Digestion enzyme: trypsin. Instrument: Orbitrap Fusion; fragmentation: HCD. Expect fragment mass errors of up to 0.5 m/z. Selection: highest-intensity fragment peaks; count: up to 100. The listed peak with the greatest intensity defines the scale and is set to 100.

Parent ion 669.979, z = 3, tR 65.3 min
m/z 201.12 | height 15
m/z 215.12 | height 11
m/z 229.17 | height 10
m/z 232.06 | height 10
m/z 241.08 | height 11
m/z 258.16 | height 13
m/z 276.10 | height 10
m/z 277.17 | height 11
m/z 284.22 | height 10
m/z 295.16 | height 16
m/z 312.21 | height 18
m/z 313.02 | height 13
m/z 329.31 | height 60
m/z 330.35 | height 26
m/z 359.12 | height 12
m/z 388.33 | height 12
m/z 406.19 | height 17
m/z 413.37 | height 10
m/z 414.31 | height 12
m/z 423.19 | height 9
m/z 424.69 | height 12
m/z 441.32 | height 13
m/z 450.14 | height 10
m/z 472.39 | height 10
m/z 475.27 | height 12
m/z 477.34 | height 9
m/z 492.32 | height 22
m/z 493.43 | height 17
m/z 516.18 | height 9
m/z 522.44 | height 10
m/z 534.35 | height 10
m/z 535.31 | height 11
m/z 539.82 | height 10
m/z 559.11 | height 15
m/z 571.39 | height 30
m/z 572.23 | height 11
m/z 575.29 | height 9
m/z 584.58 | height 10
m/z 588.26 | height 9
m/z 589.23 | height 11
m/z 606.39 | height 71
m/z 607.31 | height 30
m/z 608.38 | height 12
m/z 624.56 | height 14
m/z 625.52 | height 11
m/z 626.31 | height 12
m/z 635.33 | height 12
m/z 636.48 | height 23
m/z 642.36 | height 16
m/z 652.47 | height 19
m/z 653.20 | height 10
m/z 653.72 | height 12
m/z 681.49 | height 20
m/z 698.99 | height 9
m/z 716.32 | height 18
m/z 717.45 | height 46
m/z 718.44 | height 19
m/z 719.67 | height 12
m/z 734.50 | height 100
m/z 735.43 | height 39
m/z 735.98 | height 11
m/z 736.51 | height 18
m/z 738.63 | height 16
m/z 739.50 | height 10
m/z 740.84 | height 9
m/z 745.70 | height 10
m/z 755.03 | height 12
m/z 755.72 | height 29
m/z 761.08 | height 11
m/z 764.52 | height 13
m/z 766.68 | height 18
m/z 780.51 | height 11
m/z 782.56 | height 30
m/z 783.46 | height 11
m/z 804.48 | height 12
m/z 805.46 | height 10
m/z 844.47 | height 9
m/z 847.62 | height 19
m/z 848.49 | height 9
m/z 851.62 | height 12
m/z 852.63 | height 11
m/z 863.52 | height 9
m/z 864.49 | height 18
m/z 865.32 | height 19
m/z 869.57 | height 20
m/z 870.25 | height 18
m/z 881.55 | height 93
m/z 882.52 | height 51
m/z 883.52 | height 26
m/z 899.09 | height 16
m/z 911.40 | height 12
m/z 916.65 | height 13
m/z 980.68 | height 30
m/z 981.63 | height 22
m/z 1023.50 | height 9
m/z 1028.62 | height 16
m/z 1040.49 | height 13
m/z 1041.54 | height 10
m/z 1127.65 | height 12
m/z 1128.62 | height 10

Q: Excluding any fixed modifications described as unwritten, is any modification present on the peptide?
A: Yes. Reportable: oxidation on M8.

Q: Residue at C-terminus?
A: Arginine, written R.

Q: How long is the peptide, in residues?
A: Number of residues: 16.

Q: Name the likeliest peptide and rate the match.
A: LSFEEQFM[Oxidation]VFQNYPGR (high)

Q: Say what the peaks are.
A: 329.31 y3; 477.34 b4; 492.32 y4; 606.39 y5 or b5; 717.45 b6-NH3 or y6-NH3; 734.50 y6; 735.43 y6 M+1; 766.68 y12++; 863.52 b7-H2O or y7-H2O; 864.49 b7-NH3 or y7-NH3; 881.55 y7 or b7; 980.68 y8; 981.63 y8 M+1; 1028.62 b8; 1127.65 y9 or b9

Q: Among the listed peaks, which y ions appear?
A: y3, y4, y6, y8 and y12.

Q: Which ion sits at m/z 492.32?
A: m/z 492.32 is labelled y4, which refers to the last 4 residues (YPGR), charge 1+.

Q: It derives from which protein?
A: ATP-dependent RNA helicase DEAH11, chloroplastic (At4g01020, P0CE10), residues 555 to 570 (other genes whose proteins hold it: 2).

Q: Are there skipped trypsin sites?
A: Zero.